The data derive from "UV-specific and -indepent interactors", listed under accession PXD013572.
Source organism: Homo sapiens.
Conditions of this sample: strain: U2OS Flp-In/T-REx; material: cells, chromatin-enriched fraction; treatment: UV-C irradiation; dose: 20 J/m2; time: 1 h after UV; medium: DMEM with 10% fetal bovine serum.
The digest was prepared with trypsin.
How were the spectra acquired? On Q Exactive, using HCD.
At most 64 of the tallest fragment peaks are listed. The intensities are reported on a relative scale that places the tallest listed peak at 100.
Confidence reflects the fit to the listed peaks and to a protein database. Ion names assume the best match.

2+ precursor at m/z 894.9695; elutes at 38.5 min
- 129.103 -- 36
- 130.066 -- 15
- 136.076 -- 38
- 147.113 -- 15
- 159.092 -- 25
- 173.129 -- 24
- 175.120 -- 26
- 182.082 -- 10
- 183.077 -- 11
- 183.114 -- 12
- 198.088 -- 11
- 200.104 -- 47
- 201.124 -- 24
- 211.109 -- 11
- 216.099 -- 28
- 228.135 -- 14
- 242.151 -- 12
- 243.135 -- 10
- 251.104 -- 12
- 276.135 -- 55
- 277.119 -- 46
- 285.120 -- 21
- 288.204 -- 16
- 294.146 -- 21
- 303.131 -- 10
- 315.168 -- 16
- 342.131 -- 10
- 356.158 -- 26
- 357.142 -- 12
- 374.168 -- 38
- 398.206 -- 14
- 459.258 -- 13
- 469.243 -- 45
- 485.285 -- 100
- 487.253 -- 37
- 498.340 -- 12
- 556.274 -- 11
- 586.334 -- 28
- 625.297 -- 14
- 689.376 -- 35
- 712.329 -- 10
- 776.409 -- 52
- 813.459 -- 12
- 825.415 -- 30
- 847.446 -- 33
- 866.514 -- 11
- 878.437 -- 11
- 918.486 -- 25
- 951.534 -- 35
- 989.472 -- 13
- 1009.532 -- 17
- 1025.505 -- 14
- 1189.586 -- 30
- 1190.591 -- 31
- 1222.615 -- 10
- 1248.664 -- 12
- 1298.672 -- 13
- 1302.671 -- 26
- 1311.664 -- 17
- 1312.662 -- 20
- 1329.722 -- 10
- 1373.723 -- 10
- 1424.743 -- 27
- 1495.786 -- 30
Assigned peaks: 294.146 y2, 989.472 y9, 1189.586 y11, 1302.671 y12, 1373.723 y13, 201.124 b2, 315.168 b3, 487.253 b5, 1311.664 b13, 1424.743 b14, 1495.786 b15, 276.135 y2-H2O, 277.119 y2-NH3, 183.114 b2-H2O, 398.206 b4-H2O, 469.243 b5-H2O, 1222.615 b12-H2O, 173.129 a2, 459.258 a5, 285.120 internal SNT-H2O, 303.131 internal SNT, 374.168 internal SNTA, 1190.591 y11 13C, 1312.662 b13 13C
Best hit: ISNTAISISDHTALAQF
Confidence: secure
Other contenders: none close
PTMs: none | Formula: C78H125N21O27 | Share of listed intensity explained: 40% | Bond coverage: 9 of 16 | Taxon: Homo sapiens | Stretches of unproven order: I1-S2, S7-I8, S9-A13, Q16-F17